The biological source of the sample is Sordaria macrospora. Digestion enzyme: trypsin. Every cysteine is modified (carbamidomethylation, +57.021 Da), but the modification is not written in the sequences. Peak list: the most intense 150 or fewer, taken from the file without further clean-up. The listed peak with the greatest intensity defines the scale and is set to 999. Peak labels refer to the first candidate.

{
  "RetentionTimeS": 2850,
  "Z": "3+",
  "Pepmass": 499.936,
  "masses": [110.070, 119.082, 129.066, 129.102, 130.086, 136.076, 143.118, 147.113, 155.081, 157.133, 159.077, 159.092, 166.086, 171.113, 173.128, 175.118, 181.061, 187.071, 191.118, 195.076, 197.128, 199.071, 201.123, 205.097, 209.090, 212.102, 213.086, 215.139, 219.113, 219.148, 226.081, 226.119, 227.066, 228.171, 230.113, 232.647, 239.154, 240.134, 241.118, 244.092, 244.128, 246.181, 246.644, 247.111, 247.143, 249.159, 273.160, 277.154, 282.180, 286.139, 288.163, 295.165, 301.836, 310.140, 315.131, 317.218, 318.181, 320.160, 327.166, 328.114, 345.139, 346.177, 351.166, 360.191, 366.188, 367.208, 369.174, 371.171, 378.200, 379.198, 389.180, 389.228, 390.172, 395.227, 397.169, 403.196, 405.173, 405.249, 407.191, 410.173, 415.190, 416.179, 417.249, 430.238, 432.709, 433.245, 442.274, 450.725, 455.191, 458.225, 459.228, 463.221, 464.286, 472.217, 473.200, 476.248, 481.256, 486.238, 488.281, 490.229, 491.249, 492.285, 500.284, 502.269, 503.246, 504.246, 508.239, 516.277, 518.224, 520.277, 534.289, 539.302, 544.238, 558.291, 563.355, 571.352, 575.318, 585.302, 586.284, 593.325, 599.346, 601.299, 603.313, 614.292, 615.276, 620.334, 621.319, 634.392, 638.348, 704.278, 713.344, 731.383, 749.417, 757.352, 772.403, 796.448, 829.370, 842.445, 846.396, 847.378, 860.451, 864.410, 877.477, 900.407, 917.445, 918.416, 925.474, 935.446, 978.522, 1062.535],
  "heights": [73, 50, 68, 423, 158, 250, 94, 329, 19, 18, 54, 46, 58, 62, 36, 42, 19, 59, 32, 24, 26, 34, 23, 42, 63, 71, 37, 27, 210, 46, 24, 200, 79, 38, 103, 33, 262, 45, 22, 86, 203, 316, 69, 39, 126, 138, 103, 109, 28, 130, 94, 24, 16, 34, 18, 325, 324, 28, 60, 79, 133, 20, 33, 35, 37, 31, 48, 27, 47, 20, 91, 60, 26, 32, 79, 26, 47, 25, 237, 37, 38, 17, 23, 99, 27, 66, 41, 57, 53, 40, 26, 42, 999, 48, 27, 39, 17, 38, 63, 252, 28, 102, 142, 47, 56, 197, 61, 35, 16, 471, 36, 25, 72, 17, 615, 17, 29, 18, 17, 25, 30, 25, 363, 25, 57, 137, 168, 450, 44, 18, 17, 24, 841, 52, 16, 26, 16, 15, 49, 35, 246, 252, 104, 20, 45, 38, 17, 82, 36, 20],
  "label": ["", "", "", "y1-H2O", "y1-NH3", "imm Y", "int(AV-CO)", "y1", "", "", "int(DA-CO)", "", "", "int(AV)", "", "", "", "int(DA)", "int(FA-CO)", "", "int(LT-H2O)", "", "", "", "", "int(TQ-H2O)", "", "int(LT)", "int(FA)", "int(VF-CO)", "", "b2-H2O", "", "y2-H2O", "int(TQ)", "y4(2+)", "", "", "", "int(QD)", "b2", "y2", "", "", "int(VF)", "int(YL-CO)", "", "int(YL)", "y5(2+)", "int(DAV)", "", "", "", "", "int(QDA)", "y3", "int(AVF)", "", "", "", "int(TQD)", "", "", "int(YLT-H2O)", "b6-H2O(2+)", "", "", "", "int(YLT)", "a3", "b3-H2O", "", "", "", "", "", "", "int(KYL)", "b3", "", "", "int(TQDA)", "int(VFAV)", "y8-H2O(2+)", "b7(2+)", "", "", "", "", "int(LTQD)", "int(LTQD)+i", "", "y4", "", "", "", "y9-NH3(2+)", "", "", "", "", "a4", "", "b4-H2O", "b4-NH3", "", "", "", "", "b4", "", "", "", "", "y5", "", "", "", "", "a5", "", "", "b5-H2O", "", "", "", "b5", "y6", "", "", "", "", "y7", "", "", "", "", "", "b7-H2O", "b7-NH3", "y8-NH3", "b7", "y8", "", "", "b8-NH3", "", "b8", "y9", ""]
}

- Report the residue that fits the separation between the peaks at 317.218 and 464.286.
  It works out to 147.068, which fits phenylalanine (F) (residue mass 147.068).

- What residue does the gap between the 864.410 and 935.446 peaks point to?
  Taking the difference yields 71.036, in agreement with alanine (A), residue mass 71.037.

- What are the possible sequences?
  DKYLTQDAVFAVK
ID confidence: near certain

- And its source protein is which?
  Uncharacterized protein (SMACR_00141, A0A8S8ZJ23), residues 281 to 293.